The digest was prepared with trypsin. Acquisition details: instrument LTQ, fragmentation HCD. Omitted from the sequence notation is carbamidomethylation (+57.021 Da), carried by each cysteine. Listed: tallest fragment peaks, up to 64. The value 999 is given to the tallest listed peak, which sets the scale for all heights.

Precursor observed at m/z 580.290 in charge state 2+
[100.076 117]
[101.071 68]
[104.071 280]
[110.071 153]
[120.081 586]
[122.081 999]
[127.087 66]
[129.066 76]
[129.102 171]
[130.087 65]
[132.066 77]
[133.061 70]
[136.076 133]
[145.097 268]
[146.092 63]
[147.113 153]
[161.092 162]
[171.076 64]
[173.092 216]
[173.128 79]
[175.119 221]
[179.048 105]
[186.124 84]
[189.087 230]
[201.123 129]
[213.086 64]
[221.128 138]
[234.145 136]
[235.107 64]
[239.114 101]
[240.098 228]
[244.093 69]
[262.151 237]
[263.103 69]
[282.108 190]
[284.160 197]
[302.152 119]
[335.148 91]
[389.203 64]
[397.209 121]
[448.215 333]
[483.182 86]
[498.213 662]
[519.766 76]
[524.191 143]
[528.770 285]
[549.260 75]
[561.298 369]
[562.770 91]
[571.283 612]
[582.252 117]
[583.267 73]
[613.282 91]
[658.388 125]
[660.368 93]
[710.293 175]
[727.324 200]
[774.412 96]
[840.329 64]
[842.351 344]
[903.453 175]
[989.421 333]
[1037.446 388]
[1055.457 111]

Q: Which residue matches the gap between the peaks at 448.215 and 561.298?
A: The spacing comes out at 113.083. That corresponds to leucine or isoleucine (L/I), residue mass 113.084.

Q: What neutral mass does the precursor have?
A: 1158.565 Da, calculated as (m/z − 1.00728) × 2.

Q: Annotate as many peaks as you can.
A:
175.119 y1
262.151 y2
448.215 y4
561.298 y5
660.368 y6
774.412 y7
903.453 y8
239.114 b2-H2O
240.098 b2-NH3
483.182 b4-NH3
582.252 b5-NH3
101.071 a1
571.283 parent-H2O²⁺

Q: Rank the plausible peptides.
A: QQENVLGESR, probability 0.99

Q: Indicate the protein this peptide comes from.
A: Tubulin-folding cofactor A (TFCA, O04350), residues 50 to 59 (not unique: other genes encoding it, 1).